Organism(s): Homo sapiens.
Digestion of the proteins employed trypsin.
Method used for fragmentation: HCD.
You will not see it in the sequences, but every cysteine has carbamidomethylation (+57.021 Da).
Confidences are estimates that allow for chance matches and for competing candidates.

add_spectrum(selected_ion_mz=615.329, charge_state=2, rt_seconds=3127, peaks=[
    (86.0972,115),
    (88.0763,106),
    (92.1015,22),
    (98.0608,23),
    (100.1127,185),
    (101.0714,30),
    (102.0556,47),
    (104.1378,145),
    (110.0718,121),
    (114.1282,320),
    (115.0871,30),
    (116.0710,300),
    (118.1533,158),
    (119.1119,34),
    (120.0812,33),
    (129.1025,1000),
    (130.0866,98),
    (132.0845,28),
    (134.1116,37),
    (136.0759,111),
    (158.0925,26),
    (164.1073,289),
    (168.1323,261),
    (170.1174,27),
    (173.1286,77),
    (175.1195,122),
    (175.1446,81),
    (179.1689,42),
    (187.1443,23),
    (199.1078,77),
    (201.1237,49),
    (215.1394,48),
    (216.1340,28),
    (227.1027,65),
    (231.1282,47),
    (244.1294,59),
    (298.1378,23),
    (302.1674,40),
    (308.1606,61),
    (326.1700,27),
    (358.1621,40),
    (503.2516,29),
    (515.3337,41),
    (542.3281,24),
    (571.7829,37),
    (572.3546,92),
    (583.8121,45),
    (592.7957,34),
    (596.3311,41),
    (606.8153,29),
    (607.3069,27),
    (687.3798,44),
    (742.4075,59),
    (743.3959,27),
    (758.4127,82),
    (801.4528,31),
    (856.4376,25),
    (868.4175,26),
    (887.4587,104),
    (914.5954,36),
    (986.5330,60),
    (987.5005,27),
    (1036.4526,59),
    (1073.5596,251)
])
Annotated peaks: 129.1025 (a1), 1073.5596 (y10), 175.1195 (y1), 86.0972 (immonium L/I), 887.4587 (y8), 572.3546 (y5), 758.4127 (y7), 986.5330 (y9), 244.1294 (b2), 102.0556 (immonium E), 687.3798 (y6), 606.8153 (prec-NH3(2+)), 216.1340 (a2), 158.0925 (y1-NH3)
Candidate: (+43.01)-LSVEADINGLR
Match probability: 99%
Modifications: carbamylation on the N-terminus
Molecular formula: C51H88N16O19
Matched intensity: 36%
Cleavages seen: 7 of 10
Protein: Keratin, type I cytoskeletal 17 (KRT17, Q04695)
Protein positions: 181-191
Organism: Homo sapiens
Precursor neutral mass: 1228.643 Da